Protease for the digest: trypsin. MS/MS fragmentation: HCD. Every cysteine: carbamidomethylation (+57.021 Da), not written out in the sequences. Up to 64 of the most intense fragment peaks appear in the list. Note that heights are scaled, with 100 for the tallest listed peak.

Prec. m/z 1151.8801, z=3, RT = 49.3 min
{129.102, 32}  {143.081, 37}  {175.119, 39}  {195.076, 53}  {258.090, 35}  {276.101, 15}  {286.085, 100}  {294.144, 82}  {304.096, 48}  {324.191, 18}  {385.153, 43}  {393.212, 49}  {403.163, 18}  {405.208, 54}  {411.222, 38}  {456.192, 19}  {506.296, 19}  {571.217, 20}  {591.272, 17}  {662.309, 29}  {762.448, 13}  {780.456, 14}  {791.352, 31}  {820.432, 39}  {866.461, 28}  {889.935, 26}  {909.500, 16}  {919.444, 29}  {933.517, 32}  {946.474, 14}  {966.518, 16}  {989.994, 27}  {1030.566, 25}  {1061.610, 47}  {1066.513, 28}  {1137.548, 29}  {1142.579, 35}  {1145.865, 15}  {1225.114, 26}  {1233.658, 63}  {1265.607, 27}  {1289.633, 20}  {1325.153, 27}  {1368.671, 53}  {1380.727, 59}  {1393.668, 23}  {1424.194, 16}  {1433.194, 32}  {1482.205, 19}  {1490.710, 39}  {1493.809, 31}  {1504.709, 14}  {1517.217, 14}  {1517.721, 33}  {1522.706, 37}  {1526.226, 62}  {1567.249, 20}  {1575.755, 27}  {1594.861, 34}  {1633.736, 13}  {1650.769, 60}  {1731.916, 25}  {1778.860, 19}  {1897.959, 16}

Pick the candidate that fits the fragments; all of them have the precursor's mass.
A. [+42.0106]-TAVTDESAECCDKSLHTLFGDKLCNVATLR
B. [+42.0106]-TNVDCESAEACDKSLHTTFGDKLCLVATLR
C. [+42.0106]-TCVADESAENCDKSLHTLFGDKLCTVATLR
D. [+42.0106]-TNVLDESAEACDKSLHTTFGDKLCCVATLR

C
For the b and y ions, the match counts are 1 for A, 7 for B, 22 for C and 5 for D.

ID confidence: 0.99
Assignments: 175.119 = y1, 276.101 = a2, 286.085 = b2-H2O, 304.096 = b2, 385.153 = b3-H2O, 403.163 = b3, 456.192 = b4-H2O, 571.217 = b5-H2O, 820.432 = y7, 866.461 = y15++, 933.517 = y8, 966.518 = y17++, 1030.566 = y18++, 1061.610 = y9, 1145.865 = precursor-H2O+++, 1225.114 = y21++, 1233.658 = y11, 1289.633 = y22++, 1325.153 = y23++, 1368.671 = y24++, 1380.727 = y12, 1424.194 = y25-H2O++, 1433.194 = y25++, 1482.205 = y26-NH3++, 1490.710 = y26++, 1493.809 = y13, 1517.217 = y27-H2O++, 1517.721 = y27-NH3++, 1526.226 = y27++, 1567.249 = y28-NH3++, 1575.755 = y28++, 1594.861 = y14, 1731.916 = y15